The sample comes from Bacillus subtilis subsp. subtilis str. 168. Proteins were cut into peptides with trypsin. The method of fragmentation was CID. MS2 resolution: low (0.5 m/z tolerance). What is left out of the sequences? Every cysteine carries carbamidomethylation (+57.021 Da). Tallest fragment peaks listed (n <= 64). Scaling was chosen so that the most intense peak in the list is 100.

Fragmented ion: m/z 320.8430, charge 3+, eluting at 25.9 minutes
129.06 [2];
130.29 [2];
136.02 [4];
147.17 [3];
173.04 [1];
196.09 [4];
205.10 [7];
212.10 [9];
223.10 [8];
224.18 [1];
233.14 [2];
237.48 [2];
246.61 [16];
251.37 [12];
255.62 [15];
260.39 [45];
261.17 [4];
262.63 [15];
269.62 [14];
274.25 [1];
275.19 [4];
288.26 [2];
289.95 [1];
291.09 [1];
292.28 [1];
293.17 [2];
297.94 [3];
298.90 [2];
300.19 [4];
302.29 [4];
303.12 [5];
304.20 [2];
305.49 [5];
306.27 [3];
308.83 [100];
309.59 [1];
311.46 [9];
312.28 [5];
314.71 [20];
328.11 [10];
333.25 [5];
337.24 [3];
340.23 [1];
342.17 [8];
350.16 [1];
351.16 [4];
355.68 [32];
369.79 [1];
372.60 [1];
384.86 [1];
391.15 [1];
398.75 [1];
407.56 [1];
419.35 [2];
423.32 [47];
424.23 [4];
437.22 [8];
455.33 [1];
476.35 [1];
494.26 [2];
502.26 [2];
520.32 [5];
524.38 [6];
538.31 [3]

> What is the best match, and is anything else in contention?
#1 EHGITYIK | fairly high, 95%

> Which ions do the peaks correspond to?
ion	m/z
y3	423.32
y2	260.39
y4 2+	262.63
b5 2+	269.62
y3 2+	212.10
b6-H2O 2+	342.17
b4	437.22
y4	524.38
imm. Y	136.02
y3 13C	424.23
b5	538.31
y1	147.17

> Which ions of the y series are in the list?
y1, y2, y3 and y4.

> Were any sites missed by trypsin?
None.